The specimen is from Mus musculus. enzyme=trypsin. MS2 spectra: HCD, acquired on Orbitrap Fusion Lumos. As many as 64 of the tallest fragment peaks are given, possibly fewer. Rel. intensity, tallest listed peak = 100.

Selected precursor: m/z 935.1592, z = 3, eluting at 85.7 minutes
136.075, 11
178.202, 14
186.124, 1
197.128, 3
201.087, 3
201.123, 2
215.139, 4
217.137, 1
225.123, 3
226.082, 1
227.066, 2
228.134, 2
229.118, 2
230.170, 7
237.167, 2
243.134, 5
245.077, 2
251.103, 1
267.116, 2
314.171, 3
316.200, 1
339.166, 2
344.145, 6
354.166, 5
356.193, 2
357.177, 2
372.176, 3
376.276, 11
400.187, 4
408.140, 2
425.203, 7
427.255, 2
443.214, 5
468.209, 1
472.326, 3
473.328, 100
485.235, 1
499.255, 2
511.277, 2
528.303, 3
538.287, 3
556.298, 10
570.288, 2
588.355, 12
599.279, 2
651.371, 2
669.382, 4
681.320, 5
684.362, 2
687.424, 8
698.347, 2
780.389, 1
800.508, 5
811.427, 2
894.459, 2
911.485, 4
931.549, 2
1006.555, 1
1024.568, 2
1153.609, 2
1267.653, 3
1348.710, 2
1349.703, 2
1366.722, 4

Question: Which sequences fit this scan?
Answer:
1) ELEALIQNLENVVEDYMLVDPK[TMT6plex] (confidence 99%)

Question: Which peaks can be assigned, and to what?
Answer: 473.328 y2, 588.355 y3, 136.075 Imm-Y, 376.276 y1, 556.298 b5, 687.424 y4, 230.170 intact tag, 425.203 b4-18, 344.145 VED internal, 443.214 b4, 800.508 y5, 243.134 b2, 354.166 b3-18, 1366.722 b12, 215.139 a2, 669.382 b6, 911.485 b8, 538.287 b5-18, 372.176 b3, 314.171 LEA internal, 201.087 EA internal, 528.303 a5, 225.123 b2-18, 1267.653 b11, 931.549 y6, 427.255 LEAL internal, 1349.703 b12-17, 894.459 b8-17, 1024.568 b9, 357.177 NLE internal, 245.077 ED internal, 356.193 IQN internal, 229.118 VE internal, 1153.609 b10, 408.140 EDY internal, 228.134 NL internal, 651.371 b6-18, 227.066 ED-18 internal, 1348.710 b12-18, 201.123 VE-28 internal, 237.167 y2^2+, 339.166 NLE-18 internal, 1006.555 b9-18, 485.235 QNLE internal

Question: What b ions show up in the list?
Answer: b2, b3, b4, b5, b6, b8, b9, b10, b11 and b12.

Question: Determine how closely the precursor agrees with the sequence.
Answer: -0.2 ppm, based on a calculated m/z of 935.1594.